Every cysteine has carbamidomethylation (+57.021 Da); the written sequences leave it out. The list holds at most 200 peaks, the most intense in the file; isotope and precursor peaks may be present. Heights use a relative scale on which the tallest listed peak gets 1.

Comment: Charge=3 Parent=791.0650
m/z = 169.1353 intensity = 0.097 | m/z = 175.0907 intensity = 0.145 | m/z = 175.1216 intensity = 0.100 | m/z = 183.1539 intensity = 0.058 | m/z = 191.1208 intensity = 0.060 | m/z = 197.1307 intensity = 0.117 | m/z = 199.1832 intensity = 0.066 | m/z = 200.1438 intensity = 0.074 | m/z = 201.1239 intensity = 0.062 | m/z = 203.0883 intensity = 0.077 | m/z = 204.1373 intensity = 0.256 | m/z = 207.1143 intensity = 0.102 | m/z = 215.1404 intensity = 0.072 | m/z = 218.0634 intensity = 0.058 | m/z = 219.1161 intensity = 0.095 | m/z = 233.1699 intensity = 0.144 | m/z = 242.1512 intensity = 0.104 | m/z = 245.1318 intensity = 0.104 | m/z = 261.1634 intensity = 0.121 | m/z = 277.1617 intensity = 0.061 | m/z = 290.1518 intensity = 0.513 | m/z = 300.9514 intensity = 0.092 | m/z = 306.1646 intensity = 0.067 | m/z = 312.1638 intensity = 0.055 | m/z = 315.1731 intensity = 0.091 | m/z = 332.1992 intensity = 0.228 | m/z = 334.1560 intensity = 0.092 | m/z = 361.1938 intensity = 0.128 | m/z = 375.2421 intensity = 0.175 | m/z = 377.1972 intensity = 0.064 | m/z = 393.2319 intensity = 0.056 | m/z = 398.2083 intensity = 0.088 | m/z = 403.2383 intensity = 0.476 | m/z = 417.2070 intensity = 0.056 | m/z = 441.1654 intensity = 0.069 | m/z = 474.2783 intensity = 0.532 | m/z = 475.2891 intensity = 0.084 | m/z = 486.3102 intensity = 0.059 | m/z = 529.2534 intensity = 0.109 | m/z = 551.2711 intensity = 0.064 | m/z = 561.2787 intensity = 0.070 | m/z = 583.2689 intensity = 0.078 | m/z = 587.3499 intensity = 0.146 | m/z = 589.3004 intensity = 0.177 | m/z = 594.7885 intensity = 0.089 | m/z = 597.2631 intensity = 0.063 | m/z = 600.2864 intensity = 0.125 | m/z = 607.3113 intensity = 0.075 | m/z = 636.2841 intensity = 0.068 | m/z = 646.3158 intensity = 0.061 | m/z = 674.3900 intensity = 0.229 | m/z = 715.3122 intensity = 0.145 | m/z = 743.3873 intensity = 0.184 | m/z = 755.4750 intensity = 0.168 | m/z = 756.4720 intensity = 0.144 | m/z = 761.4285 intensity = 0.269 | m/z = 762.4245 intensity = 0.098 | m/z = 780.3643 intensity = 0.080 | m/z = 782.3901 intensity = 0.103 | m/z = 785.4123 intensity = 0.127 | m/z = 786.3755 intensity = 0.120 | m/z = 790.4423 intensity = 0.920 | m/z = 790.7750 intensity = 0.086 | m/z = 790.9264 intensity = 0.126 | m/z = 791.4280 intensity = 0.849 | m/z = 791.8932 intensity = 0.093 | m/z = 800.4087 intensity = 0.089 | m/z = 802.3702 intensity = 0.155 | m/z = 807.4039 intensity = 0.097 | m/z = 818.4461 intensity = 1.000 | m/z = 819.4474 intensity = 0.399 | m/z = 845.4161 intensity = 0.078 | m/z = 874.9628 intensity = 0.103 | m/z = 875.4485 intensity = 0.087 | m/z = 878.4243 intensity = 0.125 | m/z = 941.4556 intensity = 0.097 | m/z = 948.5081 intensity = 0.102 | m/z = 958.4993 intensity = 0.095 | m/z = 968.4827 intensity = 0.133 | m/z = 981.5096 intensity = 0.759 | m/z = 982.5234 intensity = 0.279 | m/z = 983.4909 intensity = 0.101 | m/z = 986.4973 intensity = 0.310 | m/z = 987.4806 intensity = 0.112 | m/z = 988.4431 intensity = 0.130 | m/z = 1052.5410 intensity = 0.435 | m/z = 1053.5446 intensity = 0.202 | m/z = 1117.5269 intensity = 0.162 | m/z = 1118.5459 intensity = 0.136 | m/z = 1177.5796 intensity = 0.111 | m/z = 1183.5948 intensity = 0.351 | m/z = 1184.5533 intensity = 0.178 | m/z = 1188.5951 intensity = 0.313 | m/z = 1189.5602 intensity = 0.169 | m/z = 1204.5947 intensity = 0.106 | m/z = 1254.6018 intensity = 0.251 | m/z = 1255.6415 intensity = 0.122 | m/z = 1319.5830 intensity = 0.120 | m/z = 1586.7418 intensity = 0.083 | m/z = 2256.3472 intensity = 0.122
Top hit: AAFLADPVSNMAMAYGSSLAAQGK, 99%
Modified residues: none; Formula: C103H163N27O33S2; Mass error: +16.2 ppm; Bond coverage: 16 of 23; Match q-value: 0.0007; Source protein: Protein YIF1B (YIF1B, Q5BJH7); Location: 70-93; Organism: Homo sapiens; Neutral mass: 2370.173 Da; Termini: one end was not made by the enzyme
Matched peaks: y2 +GK (204.1373), y3 +Q (332.1992), y6 +LAA (587.3499), y7 +S (674.3900), y8 +S (761.4285), y9 +G (818.4461), y10 +Y (981.5096), y11 +A (1052.5410), y12 +M (1183.5948), y13 +A (1254.6018), y16 +SNM (1586.7418), b3 +AAF (290.1518), b4 +L (403.2383), b5 +A (474.2783), b6 +D (589.3004), b8 +PV (785.4123), b10 +SN (986.4973), b11 +M (1117.5269), b12 +A (1188.5951), y3-NH3 (315.1731), b10-H2O (968.4827), a4 (375.2421), internal-PV-CO (169.1353), internal-MA-CO (175.0907), internal-AF-CO (191.1208), internal-PV (197.1307), internal-SL (201.1239), internal-MA (203.0883), internal-AF (219.1161), internal-FL (261.1634), internal-PVSN (398.2083), internal-PVSNMA (600.2864), y9 isotope (819.4474), y11 isotope (1053.5446)

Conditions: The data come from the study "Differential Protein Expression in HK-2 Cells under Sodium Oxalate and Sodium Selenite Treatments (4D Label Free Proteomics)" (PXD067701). Sample species: Homo sapiens. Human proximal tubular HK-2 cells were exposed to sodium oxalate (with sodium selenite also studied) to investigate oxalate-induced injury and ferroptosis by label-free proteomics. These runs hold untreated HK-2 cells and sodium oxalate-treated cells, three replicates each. The sample: strain: HK-2; material: cells. Digest: trypsin. The spectra come from Q Exactive, and fragmentation was by HCD.